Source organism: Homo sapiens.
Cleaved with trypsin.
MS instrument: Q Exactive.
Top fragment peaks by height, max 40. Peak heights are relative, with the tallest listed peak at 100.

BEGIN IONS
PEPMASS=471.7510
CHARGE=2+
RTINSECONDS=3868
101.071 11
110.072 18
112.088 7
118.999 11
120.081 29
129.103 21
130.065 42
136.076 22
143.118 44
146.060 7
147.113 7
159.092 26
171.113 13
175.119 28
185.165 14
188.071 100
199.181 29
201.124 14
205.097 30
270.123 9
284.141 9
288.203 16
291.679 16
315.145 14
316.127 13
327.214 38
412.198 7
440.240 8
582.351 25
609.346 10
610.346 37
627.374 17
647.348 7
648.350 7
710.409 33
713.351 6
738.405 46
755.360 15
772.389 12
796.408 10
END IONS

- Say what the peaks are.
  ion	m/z
immonium Q	101.071
immonium R-NH3	112.088
a2	143.118
immonium W	159.092
b2	171.113
y1	205.097
y2-H2O	315.145
y2-NH3	316.127
b3	327.214
int(PWQ)	412.198
int(RPW)	440.240
a5	582.351
b5	610.346
a6	710.409
b6	738.405
y5-NH3	755.360
y5	772.389

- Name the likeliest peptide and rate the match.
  {"AVRPWQW": "probable"}

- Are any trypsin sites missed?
  None were missed.

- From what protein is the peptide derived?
  Phosphoribosylformylglycinamidine synthase (PFAS, O15067), residues 1301 to 1307.

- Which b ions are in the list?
  b2, b3, b5 and b6.

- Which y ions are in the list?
  y1 and y5.